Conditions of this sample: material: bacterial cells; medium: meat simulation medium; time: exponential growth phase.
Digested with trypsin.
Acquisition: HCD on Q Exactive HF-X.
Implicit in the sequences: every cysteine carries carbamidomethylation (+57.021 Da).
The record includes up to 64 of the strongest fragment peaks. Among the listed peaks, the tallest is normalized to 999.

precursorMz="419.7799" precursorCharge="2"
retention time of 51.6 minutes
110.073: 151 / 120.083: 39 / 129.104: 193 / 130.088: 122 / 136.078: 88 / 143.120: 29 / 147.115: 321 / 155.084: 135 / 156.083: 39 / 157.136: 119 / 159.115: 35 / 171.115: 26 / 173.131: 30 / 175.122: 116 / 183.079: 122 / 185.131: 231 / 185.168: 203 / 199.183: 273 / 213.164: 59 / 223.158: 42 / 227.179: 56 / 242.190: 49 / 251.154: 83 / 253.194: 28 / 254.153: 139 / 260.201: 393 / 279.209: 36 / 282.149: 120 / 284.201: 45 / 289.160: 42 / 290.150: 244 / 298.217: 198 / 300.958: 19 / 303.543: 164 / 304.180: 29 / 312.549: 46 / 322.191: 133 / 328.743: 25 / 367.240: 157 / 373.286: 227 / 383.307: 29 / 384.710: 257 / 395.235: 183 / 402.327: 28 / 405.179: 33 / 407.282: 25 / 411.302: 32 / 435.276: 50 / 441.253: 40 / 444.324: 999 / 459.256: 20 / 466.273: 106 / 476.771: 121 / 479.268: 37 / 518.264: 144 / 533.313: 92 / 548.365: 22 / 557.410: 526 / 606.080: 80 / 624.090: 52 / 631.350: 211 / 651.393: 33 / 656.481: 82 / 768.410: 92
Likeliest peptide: [Glu->pyro-Glu]-EAVIALLK (prob. 75%)
Precursor neutral mass: 837.545 Da
Annotation: 147.115 y1; 260.201 y2; 373.286 y3; 444.324 y4; 557.410 y5; 279.209 y5++; 656.481 y6; 328.743 y6++; 183.079 b2; 282.149 b3; 395.235 b4; 466.273 b5; 129.104 y1-H2O; 130.088 y1-NH3; 242.190 y2-H2O; 155.084 a2; 254.153 a3; 367.240 a4; 143.120 internal AV-CO; 157.136 internal IA-CO; 171.115 internal AV; 185.131 internal IA; 185.168 internal VI-CO; 199.183 internal LL-CO; 213.164 internal VI; 227.179 internal LL; 284.201 internal AVI; 298.217 internal IAL; 411.302 internal IALL